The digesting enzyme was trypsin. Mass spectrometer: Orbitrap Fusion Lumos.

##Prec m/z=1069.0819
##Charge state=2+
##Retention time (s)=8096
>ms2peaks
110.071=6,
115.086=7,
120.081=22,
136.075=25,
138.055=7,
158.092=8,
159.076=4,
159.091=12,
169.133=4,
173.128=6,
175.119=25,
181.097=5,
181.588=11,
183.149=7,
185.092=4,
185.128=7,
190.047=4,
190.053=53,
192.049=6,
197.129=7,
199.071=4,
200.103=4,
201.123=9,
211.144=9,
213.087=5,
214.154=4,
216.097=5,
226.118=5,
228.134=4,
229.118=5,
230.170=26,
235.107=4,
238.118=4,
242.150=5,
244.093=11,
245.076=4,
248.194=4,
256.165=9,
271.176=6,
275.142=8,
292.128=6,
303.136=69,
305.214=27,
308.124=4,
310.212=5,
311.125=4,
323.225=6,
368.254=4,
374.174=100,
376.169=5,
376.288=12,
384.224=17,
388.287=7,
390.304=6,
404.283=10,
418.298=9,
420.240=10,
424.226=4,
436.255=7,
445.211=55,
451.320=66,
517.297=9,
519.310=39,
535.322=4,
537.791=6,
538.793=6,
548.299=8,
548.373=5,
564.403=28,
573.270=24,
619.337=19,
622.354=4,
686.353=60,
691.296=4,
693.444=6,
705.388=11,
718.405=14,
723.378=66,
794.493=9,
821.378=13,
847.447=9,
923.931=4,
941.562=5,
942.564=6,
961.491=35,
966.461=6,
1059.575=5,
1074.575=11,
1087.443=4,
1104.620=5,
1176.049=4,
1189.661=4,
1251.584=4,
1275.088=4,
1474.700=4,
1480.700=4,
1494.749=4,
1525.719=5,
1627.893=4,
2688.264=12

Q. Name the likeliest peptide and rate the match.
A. [+42.0106]-M[+15.9949]IAAQLLAYYFTELK[+304.2071], 99%

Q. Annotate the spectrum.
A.
| m/z | ion |
|---|---|
| 120.081 | F immonium |
| 136.075 | Y immonium |
| 185.128 | internal-IA |
| 190.053 | b1 |
| 200.103 | internal-AQ |
| 214.154 | internal-QL-CO |
| 235.107 | internal-AY |
| 242.150 | internal-QL |
| 256.165 | internal-IAA |
| 275.142 | a2 |
| 303.136 | b2 |
| 305.214 | tag ion |
| 374.174 | b3 |
| 384.224 | internal-IAAQ |
| 445.211 | b4 |
| 451.320 | y1 |
| 564.403 | y2 |
| 573.270 | b5 |
| 622.354 | b6-CH4SO |
| 686.353 | b6 |
| 693.444 | y3 |
| 794.493 | y4 |
| 941.562 | y5 |
| 1104.620 | y6 |

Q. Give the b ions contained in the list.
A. b1, b2, b3, b4, b5 and b6.

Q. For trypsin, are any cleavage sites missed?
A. No, none.

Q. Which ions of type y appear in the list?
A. y1, y2, y3, y4, y5 and y6.

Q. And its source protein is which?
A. Isoform HK1 of Hexokinase-1 (Hk1, P17710-3), residues 1 to 15; it is shared, with other genes numbering 2.